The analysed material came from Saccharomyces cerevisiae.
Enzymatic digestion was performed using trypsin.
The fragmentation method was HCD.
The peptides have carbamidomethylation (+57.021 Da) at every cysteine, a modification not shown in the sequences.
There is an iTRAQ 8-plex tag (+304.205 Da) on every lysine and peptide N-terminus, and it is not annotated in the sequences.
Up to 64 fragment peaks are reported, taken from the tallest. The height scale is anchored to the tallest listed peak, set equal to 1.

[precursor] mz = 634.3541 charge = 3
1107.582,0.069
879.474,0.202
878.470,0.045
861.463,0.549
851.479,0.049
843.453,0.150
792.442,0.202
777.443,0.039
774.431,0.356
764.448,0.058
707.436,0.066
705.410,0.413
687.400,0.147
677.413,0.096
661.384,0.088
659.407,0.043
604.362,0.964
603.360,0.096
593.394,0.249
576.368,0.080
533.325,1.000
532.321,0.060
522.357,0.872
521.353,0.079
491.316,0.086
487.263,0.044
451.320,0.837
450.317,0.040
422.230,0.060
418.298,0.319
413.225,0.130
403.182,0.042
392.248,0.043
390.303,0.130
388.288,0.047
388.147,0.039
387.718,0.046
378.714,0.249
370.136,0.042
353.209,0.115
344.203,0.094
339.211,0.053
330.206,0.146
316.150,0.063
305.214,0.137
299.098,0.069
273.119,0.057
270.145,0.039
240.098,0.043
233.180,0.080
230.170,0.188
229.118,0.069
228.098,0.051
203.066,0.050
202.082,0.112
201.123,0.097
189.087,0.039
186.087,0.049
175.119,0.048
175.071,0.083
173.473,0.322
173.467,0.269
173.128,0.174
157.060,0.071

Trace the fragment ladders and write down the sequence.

The precursor has m/z 634.3541 and charge 3+, which gives a neutral mass of 1900.040 Da.

y series, read from the C-terminus, beginning at water plus a proton (19.018):
y1 451.320: +432.302 = K(+304.21)
y2 522.357: +71.037 = A
y3 593.394: +71.037 = A
y4 707.436: +114.042 = N
Last y ion to whole peptide (MH+): 1193.61 = an unresolved gap

From a start of one proton (1.007), the b ions read from the N-terminal end:
b1 418.298: +417.291 = L/I with the terminal +304.21
b2 533.325: +115.027 = D
b3 604.362: +71.037 = A
b4 705.410: +101.048 = T
b5 792.442: +87.032 = S
b6 879.474: +87.032 = S
b8 1107.582: +228.108 = a gap (could be D + L/I, or E + V, or M + P, in either order)

The complement of y 707.436 lies 87.04 from b 1107.582: S

These singly charged ions give only part of the sequence: LDATSS(228.108 Da)SNAAK. Leu and Ile weigh the same, so both are written L.

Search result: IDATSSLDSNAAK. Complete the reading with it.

228.108 Da is LD, whose residues add up to 228.111.
Whole peptide: calculated 1900.036 Da, measured 1900.040.

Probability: 99%
Fragment ions:
mz,ion
451.32,y_1
522.36,y_2
593.39,y_3
707.44,y_4
418.30,b_1
533.33,b_2
604.36,b_3
705.41,b_4
792.44,b_5
879.47,b_6
1107.58,b_8
777.44,y_5-NH3
687.40,b_4-H2O
774.43,b_5-H2O
861.46,b_6-H2O
390.30,a_1
576.37,a_3
677.41,a_4
764.45,a_5
851.48,a_6
157.06,internal SS-H2O
173.13,internal SL-CO
175.07,internal SS
186.09,internal NA
189.09,internal TS
201.12,internal SL
202.08,internal SN
203.07,internal DS
229.12,internal LD
273.12,internal SNA
316.15,internal SLD
388.15,internal DSNA
403.18,internal SSLD
305.21,tag ion